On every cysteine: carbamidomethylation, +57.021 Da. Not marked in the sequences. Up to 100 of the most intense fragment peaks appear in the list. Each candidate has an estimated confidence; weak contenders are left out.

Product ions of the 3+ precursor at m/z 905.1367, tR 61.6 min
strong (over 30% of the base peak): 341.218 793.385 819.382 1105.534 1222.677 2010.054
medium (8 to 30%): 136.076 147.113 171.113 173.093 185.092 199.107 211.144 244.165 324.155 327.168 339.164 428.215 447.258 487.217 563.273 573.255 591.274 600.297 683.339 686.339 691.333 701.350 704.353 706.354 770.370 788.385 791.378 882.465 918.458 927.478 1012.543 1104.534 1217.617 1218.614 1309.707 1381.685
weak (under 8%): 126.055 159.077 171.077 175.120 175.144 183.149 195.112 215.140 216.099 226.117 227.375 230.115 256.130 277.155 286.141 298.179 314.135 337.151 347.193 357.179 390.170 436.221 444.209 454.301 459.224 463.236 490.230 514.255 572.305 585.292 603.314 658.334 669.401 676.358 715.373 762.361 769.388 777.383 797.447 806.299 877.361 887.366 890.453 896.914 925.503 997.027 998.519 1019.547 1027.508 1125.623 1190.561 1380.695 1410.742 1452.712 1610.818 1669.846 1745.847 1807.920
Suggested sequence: ATSTTELPPEYLTSPLSQQSQLPPK (secure)
Monoisotopic mass: 2712.3858 Da
Error: +0.9 ppm
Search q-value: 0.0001
Species: Homo sapiens
Fragment annotation: imm Y (136.076), y1 (147.113), y3^2 (171.113), b2 (173.093), y2 (244.165), int(TSP) (286.141), int(SPL) (298.179), int(PPE) (324.155), y3 (341.218), b5-H2O (444.209), y4 (454.301), int(PPEY) (487.217), b6-H2O (573.255), y6 (669.401), b7-H2O (686.339), int(PEYLTS) (691.333), int(PPEYLT) (701.350), b7 (704.353), y7 (797.447), y8 (925.503), y18-NH3^2 (997.027), y9 (1012.543), b10 (1027.508), y10 (1125.623), b11 (1190.561), y11 (1222.677), y12 (1309.707), y13 (1410.742), y18 (2010.054)

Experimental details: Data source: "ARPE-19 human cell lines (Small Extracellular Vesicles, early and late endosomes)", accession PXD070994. The specimen is from Homo sapiens. The sample: strain: ARPE-19; material: small extracellular vesicles. Digestion of the proteins employed trypsin. The peptides were measured on Q Exactive HF.